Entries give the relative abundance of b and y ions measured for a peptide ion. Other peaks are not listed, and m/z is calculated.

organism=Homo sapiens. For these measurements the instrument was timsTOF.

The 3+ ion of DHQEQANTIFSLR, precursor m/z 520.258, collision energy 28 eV
-----
253.093   27.25 "b2"
288.203   25.00 "y2"
375.235   31.35 "y3"
381.152   52.25 "b3"
412.170   21.64 "b7 2+"
462.694   75.73 "b8 2+"
510.194   24.26 "b4"
522.303   100.00 "y4"
635.388   72.75 "y5"
638.253   28.74 "b5"
709.290   29.10 "b6"
736.435   20.15 "y6"
823.333   11.57 "b7"
850.478   17.91 "y7"
921.515   25.00 "y8"
924.381   23.13 "b8"
-----

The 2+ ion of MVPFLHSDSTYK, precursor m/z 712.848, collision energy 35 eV
-----
231.116   44.51 "b2"
475.237   49.44 "b4"
498.256   49.44 "y4"
588.321   30.76 "b5"
613.283   24.17 "y5"
700.315   49.44 "y6"
725.380   35.16 "b6"
837.374   100.00 "y7"
950.458   50.00 "y8"
1097.526   74.71 "y9"
1115.519   31.32 "b10"
1194.579   23.62 "y10"
-----

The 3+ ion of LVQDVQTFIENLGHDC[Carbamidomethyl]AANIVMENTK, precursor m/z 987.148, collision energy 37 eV
-----
341.218   28.08 "b3"
555.314   21.92 "b5"
683.372   40.36 "b6"
780.351   75.44 "y14 2+"
784.420   68.41 "b7"
834.439   97.36 "y7"
855.428   66.65 "b15 2+"
958.435   48.24 "y17 2+"
1088.512   100.00 "y19 2+"
1139.036   65.77 "y20 2+"
1203.065   92.97 "y21 2+"
1252.599   64.01 "y22 2+"
1299.620   35.08 "b23 2+"
1310.113   57.03 "y23 2+"
1374.142   69.29 "y24 2+"
1407.165   28.96 "b25 2+"
-----

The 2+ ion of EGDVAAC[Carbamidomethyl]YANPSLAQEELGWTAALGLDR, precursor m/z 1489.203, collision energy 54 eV
-----
573.336   100.00 "y5"
644.373   51.90 "y6"
866.335   54.74 "b8"
937.372   32.08 "b9"
1051.415   76.42 "b10"
-----